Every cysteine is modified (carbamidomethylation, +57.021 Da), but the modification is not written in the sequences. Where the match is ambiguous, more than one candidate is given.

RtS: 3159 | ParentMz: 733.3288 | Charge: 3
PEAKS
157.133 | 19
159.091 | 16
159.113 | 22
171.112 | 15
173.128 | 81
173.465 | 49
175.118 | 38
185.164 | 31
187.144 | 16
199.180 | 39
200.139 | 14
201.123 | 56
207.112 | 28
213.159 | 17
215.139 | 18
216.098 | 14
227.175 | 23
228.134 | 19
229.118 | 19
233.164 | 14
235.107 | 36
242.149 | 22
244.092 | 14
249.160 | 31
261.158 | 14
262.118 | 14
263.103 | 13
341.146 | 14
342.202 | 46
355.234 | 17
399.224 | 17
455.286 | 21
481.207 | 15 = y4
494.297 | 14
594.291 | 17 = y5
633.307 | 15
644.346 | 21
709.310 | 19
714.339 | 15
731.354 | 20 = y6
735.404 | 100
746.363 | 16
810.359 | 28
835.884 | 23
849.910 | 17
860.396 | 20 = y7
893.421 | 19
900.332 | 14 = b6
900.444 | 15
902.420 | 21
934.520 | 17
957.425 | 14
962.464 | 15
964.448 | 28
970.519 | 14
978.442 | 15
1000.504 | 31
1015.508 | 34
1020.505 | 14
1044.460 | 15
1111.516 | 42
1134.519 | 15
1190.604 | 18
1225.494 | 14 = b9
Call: FCEHYYPDLIEHLSSCK
Est. probability: 0.90
Competing matches: none
Molecular formula: C98H140N24O30S2; Mass error: +1.7 ppm; Matched intensity: 7%; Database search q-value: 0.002; Observed mass: 2196.965 Da; Order not shown by the fragments: F1-Y6, P7-L9, S14-K17

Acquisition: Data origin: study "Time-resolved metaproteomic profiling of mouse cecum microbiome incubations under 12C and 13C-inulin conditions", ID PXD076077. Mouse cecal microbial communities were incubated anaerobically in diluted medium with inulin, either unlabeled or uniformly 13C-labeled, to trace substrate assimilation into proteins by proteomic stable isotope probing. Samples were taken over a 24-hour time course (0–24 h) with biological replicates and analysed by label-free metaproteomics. Digestion was done with trypsin. The mass spectrometer used was Orbitrap Fusion, with HCD as the fragmentation method.